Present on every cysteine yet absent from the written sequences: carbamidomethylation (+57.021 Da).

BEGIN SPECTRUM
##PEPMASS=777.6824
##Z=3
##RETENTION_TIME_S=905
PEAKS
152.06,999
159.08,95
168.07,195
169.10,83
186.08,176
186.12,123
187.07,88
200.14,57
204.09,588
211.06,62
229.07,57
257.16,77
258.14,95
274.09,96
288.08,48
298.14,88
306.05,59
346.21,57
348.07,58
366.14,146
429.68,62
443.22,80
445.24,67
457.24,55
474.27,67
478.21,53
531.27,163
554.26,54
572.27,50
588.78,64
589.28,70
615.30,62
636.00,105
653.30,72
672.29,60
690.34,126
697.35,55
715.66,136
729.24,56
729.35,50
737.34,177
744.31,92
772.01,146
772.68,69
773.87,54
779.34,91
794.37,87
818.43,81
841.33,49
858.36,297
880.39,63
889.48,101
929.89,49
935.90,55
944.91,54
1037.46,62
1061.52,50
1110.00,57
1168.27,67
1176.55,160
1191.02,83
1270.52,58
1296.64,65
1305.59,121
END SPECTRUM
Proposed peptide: ADAGKDAN[Deamidated]NPAEDGDAKTDQAQK (prob. 0.90)
Modifications: deamidation on N8
Chemical formula: C92H147N29O42
Monoisotopic mass: 2330.0258 Da
Mass error: -0.2 ppm
Explained intensity: 50%
Bonds covered: 14 of 22
Order not fixed by the main ion series: A1-D2, G4-K5, D6-N8, G14-D15, T18-D19, A21-K23
Peaks accounted for: 858.36 [b9], 737.34 [y14++], 531.27 [y10++], 1176.55 [y11], 772.01 [prec-NH3+++], 715.66 [y21+++], 690.34 [y6], 186.12 [int. GK], 1305.59 [y12], 889.48 [y8], 258.14 [y2-NH3], 159.08 [a2], 744.31 [b8], 298.14 [int. PAE], 187.07 [b2], 794.37 [y15++], 169.10 [int. PA], 818.43 [y7], 443.22 [b5], 257.16 [y2-H2O], 653.30 [y12++], 589.28 [y11++ iso1], 445.24 [y8++], 474.27 [y4], 588.78 [y11++], 1037.46 [y20++], 429.68 [b9++], 1270.52 [b13], 200.14 [int. AK], 346.21 [y3], 457.24 [y4-NH3], 935.90 [y18-H2O++], 944.91 [y18++], 478.21 [b10++], 1061.52 [y10], 572.27 [y5-NH3], 841.33 [b9-NH3], 288.08 [int. DGD]

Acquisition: The proteins had been digested by trypsin. Peptides were fragmented with HCD.